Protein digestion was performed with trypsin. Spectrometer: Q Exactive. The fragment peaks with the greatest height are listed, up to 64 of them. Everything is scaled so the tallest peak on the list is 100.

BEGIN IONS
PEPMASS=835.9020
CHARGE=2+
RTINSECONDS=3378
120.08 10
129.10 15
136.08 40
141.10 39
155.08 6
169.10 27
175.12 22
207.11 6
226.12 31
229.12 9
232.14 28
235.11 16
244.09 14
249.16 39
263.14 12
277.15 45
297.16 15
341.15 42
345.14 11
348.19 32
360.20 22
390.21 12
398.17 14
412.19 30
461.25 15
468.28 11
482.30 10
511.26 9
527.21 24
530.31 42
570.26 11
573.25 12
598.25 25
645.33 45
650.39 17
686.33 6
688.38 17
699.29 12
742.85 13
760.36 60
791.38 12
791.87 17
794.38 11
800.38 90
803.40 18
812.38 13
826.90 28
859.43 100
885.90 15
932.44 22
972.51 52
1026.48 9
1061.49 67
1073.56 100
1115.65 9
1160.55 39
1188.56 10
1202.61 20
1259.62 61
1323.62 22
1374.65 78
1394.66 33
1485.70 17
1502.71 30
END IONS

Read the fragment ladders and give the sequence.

The neutral mass is 1669.789 Da for the 2+ precursor at m/z 835.9020.

y-ion series, C-terminus onward, starting at 19.018 (water plus a proton):
y1 175.12: +156.10 = R
y2 232.14: +57.02 = G
y3 360.20: +128.06 = Q
y5 530.31: +170.11 = a gap that fits A + V, or G + L/I (order open)
y6 645.33: +115.02 = D
y7 760.36: +115.03 = D
y8 859.43: +99.07 = V
y9 972.51: +113.08 = L/I
y10 1073.56: +101.05 = T
y11 1202.61: +129.05 = E
y12 1259.62: +57.01 = G
y13 1374.65: +115.03 = D
y14 1502.71: +128.06 = Q
Delta mass, final y ion to intact peptide (MH+): 168.09 = a gap that fits A + P (order open)

From the N-terminus, the b series, with one proton (1.007) as its origin:
b2 169.10: +168.09 = a gap that fits A + P (order open)
b3 297.16: +128.06 = Q
b4 412.19: +115.03 = D
b ion 598.25: +186.06 = a gap that fits W, or A + D, or E + G (order open)
b ion 699.29: +101.04 = T
b ion 812.38: +113.09 = L/I
b ion 1026.48: +214.10 = a gap that fits D + V (order open)

These steps get as far as [168.09 Da]QDGETLVDD[170.11 Da]QGR, leaving the gaps open. L is written for L/I.

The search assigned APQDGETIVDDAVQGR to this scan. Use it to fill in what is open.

- AP: calculated 168.090, observed 168.09
- AV: calculated 170.106, observed 170.11
The peptide's calculated mass is 1669.791 Da.

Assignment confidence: 99%
Fragment matches:
141.10: a2
169.10: b2
175.12: y1
226.12: int(PQ)
232.14: y2
244.09: int(QD)
297.16: b3
341.15: int(PQD)
360.20: y3
398.17: int(PQDG)
412.19: b4
527.21: int(PQDGE)
530.31: y5
570.26: a6
598.25: b6
645.33: y6
699.29: b7
742.85: y14-H2O^2
760.36: y7
791.38: y15-H2O^2
791.87: y15-NH3^2
794.38: b8-H2O
800.38: y15^2
812.38: b8
826.90: parent-H2O^2
859.43: y8
972.51: y9
1026.48: b10
1073.56: y10
1202.61: y11
1259.62: y12
1374.65: y13
1485.70: y14-NH3
1502.71: y14